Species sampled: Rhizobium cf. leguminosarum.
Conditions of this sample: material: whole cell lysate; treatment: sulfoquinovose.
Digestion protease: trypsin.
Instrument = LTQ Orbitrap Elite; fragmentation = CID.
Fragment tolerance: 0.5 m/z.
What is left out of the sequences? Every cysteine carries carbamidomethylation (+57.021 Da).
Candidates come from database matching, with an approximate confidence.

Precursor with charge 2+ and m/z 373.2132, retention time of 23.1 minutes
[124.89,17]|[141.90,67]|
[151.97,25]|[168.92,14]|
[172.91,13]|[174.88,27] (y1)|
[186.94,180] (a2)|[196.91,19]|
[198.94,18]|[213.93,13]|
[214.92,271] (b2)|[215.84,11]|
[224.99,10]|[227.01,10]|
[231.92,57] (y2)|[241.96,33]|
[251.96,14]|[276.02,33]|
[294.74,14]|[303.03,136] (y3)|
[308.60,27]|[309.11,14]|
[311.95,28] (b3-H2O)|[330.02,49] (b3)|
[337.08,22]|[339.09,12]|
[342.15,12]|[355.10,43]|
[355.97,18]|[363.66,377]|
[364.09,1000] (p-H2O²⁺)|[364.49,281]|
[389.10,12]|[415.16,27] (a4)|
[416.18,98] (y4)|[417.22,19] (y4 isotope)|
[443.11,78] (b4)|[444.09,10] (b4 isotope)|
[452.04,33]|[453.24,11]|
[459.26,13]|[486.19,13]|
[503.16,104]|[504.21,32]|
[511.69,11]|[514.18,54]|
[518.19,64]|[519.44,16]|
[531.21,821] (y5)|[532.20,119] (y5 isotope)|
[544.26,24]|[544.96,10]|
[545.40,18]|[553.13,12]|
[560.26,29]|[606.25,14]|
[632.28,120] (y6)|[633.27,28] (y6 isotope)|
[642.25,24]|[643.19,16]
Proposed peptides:
- LTDLAGR, 99%
Modifications: none; Molecular formula: C31H56N10O11; Share of listed intensity explained: 65%; Bonds covered: 6 of 6; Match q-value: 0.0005